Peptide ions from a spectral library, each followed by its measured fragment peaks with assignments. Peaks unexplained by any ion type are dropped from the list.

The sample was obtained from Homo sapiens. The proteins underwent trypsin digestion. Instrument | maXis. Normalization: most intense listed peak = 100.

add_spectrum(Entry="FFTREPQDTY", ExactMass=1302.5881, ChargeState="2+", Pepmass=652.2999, peakList={389.694: (16, "b6^2"), 444.726: (17, "b7-H2O^2"), 561.763: (24, "b9^2"), 570.260: (17, "y9-NH3^2"), 623.274: (21, "y5"), 681.328: (56, "b5"), 906.440: (30, "b7"), 908.405: (16, "y7"), 1009.460: (43, "y8"), 1021.467: (100, "b8"), 1104.516: (72, "b9-H2O")})
Confidence: 99%

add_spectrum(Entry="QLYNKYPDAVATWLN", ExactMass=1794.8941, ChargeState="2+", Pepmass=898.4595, peakList={246.146: (9, "y2"), 405.214: (15, "b3"), 432.221: (24, "y3"), 533.275: (16, "y4"), 604.302: (16, "y5"), 792.400: (13, "b6-H2O"), 810.412: (11, "b6"), 889.463: (11, "p-H2O^2"), 889.951: (26, "p-NH3^2"), 986.491: (25, "y9"), 1174.598: (7, "b10-H2O"), 1246.626: (10, "b11-NH3"), 1263.638: (37, "b11"), 1347.663: (83, "b12-NH3"), 1364.694: (18, "b12"), 1532.755: (25, "b13-H2O"), 1550.769: (11, "b13"), 1554.784: (7, "y13"), 1663.849: (25, "b14"), 1795.913: (100, "p")})
Confidence: 99%